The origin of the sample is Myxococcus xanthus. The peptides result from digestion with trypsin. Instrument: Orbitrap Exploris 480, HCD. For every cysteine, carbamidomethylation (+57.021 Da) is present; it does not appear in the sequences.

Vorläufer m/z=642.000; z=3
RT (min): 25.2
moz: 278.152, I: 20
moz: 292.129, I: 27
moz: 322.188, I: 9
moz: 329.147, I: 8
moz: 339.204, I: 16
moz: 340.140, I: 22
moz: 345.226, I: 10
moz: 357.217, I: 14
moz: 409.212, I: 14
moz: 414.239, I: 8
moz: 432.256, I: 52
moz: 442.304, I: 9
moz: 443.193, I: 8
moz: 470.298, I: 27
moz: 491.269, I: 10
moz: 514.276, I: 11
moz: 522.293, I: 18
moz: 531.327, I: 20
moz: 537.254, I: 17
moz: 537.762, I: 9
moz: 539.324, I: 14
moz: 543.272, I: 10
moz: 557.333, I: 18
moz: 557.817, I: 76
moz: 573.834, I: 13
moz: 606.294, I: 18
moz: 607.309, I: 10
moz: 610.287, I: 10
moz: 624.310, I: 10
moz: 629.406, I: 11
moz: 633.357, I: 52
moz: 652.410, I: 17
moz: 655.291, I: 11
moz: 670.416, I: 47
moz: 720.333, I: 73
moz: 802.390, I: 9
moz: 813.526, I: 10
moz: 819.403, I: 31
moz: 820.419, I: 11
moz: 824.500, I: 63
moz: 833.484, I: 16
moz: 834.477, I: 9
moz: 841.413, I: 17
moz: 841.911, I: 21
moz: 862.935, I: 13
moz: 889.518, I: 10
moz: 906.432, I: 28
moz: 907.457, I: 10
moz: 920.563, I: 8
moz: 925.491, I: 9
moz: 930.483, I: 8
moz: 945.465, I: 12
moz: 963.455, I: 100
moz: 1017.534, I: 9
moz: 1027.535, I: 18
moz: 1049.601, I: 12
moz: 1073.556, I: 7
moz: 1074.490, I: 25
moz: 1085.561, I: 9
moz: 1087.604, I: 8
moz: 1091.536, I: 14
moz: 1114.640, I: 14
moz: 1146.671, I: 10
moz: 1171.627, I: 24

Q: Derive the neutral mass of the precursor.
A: 1922.978 Da, which is the difference m/z − 1.00728 multiplied by 3.

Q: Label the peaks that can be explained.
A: y9 963.455, y6 720.333, b6 670.416, y7 819.403, y8 906.432, b4 470.298, YQ internal 292.129, y10-NH3 1074.490, y2 278.152, y5 606.294, b5 557.333, b6-H2O 652.410, y10-H2O 2+ 537.254, b7 833.484, b3-H2O 339.204, b3 357.217, b5-H2O 539.324, y10 1091.536, y4 491.269, y7-NH3 802.390, a4 442.304, VND internal 329.147, VNDN internal 443.193

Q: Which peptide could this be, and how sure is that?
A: DKLLSIYQGSVNDNVMK (99%)